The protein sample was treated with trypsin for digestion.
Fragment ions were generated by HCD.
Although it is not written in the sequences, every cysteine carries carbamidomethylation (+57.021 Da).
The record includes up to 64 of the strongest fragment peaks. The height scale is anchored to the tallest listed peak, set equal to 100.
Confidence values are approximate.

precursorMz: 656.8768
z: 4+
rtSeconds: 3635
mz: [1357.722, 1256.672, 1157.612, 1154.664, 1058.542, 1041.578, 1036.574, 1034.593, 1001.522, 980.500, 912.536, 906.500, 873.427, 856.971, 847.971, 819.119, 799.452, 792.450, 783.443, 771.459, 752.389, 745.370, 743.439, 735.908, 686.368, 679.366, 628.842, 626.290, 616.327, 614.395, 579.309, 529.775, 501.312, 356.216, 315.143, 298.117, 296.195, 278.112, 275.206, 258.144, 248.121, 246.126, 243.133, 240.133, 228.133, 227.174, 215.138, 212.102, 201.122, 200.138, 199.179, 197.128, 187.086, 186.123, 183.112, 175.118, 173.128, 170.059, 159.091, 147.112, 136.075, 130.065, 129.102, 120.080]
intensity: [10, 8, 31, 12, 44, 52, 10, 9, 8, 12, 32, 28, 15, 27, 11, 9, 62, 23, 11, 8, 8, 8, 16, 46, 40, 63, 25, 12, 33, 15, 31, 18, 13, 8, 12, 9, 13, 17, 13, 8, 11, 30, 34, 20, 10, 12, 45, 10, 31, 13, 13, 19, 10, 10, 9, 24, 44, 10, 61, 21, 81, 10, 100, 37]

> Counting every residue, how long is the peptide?
Residues: 23.

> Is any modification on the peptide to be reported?
No reportable modification.

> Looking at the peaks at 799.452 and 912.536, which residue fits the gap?
The gap comes to 113.084. The residue that fits is leucine or isoleucine (L/I), residue mass 113.084.

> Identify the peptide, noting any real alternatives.
1. KLVESELLEILTVVGKQEPDEKK (prob. 0.99)

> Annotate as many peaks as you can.
129.102 -> y_1-18, 679.366 -> y_12^2+, 799.452 -> b_7, 1041.578 -> b_9, 735.908 -> y_13^2+, 215.138 -> int LT, 1058.542 -> y_9, 173.128 -> int TV-28, 686.368 -> b_6, 243.133 -> int EL, 616.327 -> y_5, 912.536 -> b_8, 201.122 -> int TV, 1157.612 -> y_10, 579.309 -> y_10^2+, 856.971 -> y_15^2+, 628.842 -> y_11^2+, 792.450 -> y_14^2+, 147.112 -> y_1, 240.133 -> int EK-18, 197.128 -> int LT-18, 529.775 -> y_9^2+, 873.427 -> y_7, 275.206 -> y_2, 199.179 -> int LL-28, 227.174 -> int LL, 1154.664 -> b_10, 847.971 -> y_15-18^2+, 783.443 -> y_14-18^2+, 1357.722 -> y_12, 186.123 -> int GK, 183.112 -> int TV-18, 745.370 -> y_6, 771.459 -> a_7, 258.144 -> int EK, 356.216 -> int ELL, 1256.672 -> y_11, 1001.522 -> y_8

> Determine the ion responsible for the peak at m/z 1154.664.
m/z 1154.664, ion b_10, the first 10 residues (KLVESELLEI), charge 1+.

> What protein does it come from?
Protein unc-45 homolog B (UNC45B, Q8IWX7), residues 885 to 907.

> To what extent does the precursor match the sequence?
Computed m/z 656.8744, giving +3.7 ppm error.

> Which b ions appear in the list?
b6, b7, b8, b9 and b10.